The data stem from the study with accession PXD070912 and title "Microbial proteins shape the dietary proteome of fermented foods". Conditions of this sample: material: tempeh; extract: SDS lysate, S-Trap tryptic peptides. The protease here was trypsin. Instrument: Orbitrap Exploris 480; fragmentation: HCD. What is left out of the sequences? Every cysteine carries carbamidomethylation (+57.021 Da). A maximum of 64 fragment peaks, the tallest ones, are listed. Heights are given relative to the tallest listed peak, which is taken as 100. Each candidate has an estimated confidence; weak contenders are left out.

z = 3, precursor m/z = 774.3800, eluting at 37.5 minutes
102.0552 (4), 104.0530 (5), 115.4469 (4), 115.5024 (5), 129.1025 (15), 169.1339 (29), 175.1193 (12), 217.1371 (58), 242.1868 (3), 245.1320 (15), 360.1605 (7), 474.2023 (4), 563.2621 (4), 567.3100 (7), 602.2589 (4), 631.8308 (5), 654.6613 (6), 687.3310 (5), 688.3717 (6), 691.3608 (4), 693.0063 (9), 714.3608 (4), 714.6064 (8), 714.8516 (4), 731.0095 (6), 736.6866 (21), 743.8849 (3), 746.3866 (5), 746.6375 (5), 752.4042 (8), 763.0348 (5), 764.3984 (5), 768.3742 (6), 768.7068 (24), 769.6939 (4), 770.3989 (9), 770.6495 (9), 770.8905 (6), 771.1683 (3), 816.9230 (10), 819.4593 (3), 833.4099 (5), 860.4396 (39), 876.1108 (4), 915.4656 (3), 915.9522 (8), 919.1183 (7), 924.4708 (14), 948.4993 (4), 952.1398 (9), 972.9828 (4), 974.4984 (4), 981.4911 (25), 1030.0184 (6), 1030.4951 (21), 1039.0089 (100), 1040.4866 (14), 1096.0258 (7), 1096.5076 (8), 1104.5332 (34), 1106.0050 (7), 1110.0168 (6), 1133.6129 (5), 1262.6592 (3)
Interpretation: IMDNQSEQLEGKEKKQMER (confident, 99%)
Elemental formula: C94H161N29O35S2
Monoisotopic mass: 2320.1151 Da
Matched intensity: 71%
Bonds covered: 15 of 18
Precursor neutral mass: 2320.118 Da
Residues whose order the peaks leave open: G11-K12, Q16-E18
Labelled peaks:
* 175.1193 = y1
* 563.2621 = y4
* 691.3608 = y5
* 819.4593 = y6
* 948.4993 = y7
* 1133.6129 = y9
* 567.3100 = y9(2+)
* 1262.6592 = y10
* 631.8308 = y10(2+)
* 688.3717 = y11(2+)
* 752.4042 = y12(2+)
* 816.9230 = y13(2+)
* 860.4396 = y14(2+)
* 924.4708 = y15(2+)
* 981.4911 = y16(2+)
* 654.6613 = y16(3+)
* 1039.0089 = y17(2+)
* 693.0063 = y17(3+)
* 1104.5332 = y18(2+)
* 736.6866 = y18(3+)
* 245.1320 = b2
* 360.1605 = b3
* 474.2023 = b4
* 602.2589 = b5
* 687.3310 = b12(2+)
* 743.8849 = y12-17(2+)
* 915.4656 = y15-18(2+)
* 915.9522 = y15-17(2+)
* 972.9828 = y16-17(2+)
* 1030.4951 = y17-17(2+)
* 1096.0258 = y18-17(2+)
* 217.1371 = a2
* 768.3742 = precursor-18(3+)
* 768.7068 = precursor-17(3+)
* 102.0552 = immonium E
* 104.0530 = immonium M